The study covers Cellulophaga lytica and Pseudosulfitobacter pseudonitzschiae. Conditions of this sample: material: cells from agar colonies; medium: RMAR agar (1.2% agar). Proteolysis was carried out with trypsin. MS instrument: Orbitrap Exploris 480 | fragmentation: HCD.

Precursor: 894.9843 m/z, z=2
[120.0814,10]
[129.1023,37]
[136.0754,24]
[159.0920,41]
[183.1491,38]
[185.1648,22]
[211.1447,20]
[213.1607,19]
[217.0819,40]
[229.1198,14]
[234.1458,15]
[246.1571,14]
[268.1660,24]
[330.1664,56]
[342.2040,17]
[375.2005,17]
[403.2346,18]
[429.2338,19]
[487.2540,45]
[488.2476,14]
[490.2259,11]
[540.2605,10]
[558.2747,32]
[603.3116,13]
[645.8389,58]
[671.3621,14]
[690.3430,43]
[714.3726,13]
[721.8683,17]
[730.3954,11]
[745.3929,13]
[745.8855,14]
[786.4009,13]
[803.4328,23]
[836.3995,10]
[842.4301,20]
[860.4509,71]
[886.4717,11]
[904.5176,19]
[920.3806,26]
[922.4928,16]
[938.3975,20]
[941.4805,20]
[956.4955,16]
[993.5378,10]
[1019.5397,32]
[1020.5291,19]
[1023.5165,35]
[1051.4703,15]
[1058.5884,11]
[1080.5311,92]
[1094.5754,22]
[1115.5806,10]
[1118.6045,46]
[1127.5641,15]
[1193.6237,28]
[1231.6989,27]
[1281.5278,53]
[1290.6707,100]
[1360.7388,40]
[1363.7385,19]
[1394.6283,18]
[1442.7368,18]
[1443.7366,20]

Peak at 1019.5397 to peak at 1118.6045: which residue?
Delta = 99.0648; match: valine (V) (residue mass 99.0684).

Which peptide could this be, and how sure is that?
#1 SELVEIVDSLENKVSK - 99%

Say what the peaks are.
y1-H2O	129.1023
b2	217.0819
y2	234.1458
b3	330.1664
int. ELV	342.2040
b4	429.2338
b5-H2O	540.2605
b5	558.2747
b6	671.3621
y13++	730.3954
precursor-NH3++	886.4717
y8	904.5176
y9	1019.5397
y10	1118.6045
y11	1231.6989
y12	1360.7388
Likely interfering peptide: ETYKDWDIDDIPLGYGLSIDEAR, charge 3, m/z 895.43; its peaks: y2 246.1571, y3 375.2005, y4 490.2259, y5 603.3116, y6 690.3430, y8 860.4509, y9 1023.5165, b8 1051.4703, y10 1080.5311, y11 1193.6237, b10 1281.5278, y12 1290.6707